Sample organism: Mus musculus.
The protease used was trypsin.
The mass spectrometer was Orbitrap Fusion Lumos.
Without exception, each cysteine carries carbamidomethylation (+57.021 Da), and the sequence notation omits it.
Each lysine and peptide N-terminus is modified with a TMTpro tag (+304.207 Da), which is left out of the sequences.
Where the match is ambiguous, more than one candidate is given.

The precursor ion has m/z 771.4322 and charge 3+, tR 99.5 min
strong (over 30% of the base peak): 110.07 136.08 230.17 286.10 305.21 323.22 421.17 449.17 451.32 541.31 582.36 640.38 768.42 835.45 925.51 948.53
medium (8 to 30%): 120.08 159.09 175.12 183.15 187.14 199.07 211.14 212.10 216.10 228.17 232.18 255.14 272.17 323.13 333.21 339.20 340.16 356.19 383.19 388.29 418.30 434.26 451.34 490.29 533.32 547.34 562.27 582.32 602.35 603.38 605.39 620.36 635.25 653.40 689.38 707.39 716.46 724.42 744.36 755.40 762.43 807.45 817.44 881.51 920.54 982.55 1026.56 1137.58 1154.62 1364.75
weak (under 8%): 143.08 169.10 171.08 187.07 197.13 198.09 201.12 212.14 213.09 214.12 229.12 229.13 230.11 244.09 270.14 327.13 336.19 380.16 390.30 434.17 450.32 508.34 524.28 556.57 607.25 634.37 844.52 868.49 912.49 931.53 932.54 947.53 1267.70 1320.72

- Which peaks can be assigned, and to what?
  175.12	y1
214.12	y4-NH3^2
255.14	y2-NH3
270.14	int(PAT)
272.17	y2
305.21	whole tag
339.20	int(QLP)
356.19	y3-NH3
383.19	int(DVPA)
390.30	a1
418.30	b1
524.28	y5-NH3
533.32	b2
541.31	y5
602.35	b3-H2O
620.36	b3
640.38	y6
689.38	b4-H2O
707.39	b4
755.40	y7
807.45	a5
817.44	b5-H2O
835.45	b5
868.49	y8
920.54	a6
925.51	y9
948.53	b6
1026.56	y10
1137.58	y11-NH3
1154.62	y11
1267.70	y12
1364.75	y13

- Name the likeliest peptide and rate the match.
  1. LDSSQLPLQTGLDVPATPR 99%

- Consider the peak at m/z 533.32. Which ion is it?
  m/z 533.32 = b2; the first 2 residues (LD), charge 1+.

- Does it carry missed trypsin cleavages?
  None were missed.

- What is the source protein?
  Protein ELYS (Ahctf1, Q8CJF7), residues 1938 to 1956.